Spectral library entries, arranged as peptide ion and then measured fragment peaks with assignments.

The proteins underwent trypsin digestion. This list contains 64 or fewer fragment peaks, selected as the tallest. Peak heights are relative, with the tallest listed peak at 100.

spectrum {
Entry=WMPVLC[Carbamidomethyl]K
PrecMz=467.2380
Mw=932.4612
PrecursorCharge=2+
616.348 (100) "y5"
307.143 (55) "y2"
149.071 (53)
420.227 (46) "y3"
290.132 (39) "a2"
159.091 (38) "immonium W"
218.100 (37)
197.128 (24)
242.128 (23)
147.113 (22) "y1"
120.081 (22)
819.443 (22)
129.102 (21) "y1-H2O"
170.060 (20)
308.678 (19) "y5^2"
169.133 (19)
144.081 (19)
519.295 (17) "y4"
214.114 (17)
310.212 (17) "internal PVL"
225.102 (14)
170.096 (13)
130.065 (13)
136.076 (13)
274.122 (13)
110.071 (12)
470.242 (12) "internal PVLC[Carbamidomethyl]"
234.123 (12)
130.086 (10) "y1-NH3"
747.387 (10) "y6"
169.097 (9)
260.196 (9)
273.105 (9)
557.365 (9)
171.113 (8)
442.247 (8)
301.100 (8)
141.102 (8)
175.119 (8)
187.086 (7)
132.081 (7)
289.132 (7) "y2-H2O"
828.460 (6)
762.421 (6)
245.111 (6)
488.253 (5)
106.065 (5)
143.118 (5)
447.278 (5)
671.409 (5)
560.362 (5)
373.171 (4)
510.759 (4)
559.284 (4)
262.119 (4)
300.171 (4)
791.438 (4)
318.127 (4) "b2"
272.175 (4)
274.187 (4)
217.136 (4)
201.123 (3)
217.097 (3)
357.158 (3)
}
Assignment confidence: 99%